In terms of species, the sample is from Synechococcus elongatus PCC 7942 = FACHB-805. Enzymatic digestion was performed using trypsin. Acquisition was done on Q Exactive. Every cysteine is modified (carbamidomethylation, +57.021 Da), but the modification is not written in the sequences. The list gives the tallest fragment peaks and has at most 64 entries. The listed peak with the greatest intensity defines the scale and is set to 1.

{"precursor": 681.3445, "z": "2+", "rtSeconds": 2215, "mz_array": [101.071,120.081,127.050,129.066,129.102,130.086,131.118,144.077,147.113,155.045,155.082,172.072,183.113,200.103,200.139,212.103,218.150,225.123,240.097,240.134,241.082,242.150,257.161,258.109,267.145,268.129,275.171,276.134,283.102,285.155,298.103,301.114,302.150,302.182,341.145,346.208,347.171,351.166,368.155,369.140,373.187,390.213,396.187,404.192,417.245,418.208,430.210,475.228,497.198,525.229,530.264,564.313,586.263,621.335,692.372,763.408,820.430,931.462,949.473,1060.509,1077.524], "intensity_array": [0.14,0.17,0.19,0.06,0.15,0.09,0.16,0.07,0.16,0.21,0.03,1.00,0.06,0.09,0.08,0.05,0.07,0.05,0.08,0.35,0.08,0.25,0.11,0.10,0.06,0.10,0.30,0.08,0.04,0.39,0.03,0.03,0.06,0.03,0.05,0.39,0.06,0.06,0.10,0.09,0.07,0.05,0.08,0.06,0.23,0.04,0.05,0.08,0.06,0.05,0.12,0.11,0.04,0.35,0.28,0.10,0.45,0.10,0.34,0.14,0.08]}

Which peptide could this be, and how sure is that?
GNLQEGAAGFAAGAK
Conf.: 99%

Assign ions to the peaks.
b2+ (172.072), y10+ (820.430), y4+ (346.208), b3+ (285.155), y7+ (621.335), y11+ (949.473), y3+ (275.171), y8+ (692.372), internal LQ (242.150), y5+ (417.245), b2-NH3+ (155.045), imm F (120.081), y1+ (147.113), y1-H2O+ (129.102), imm Q (101.071), y12-NH3+ (1060.509), y12-H2O++ (530.264), a3+ (257.161), y6+ (564.313), b3-NH3+ (268.129), y11-H2O+ (931.462), y9+ (763.408), internal QE (258.109), internal GAA (200.103), y1-NH3+ (130.086), internal QE-H2O (240.097), b4-NH3+ (396.187), y12+ (1077.524), internal AGF (276.134), y2-H2O+ (200.139), y2+ (218.150), a2+ (144.077), internal GA (129.066), internal AAGF (347.171), b3-H2O+ (267.145), b5-NH3+ (525.229)

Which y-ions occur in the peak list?
y1, y2, y3, y4, y5, y6, y7, y8, y9, y10, y11 and y12.

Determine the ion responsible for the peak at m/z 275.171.
m/z 275.171 is identified as y3+, representing the last 3 residues (GAK), charge 1+.

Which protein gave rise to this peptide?
Uncharacterized protein (Synpcc7942_1397, Q31NE2), residues 132 to 146 (shared; other genes: 1).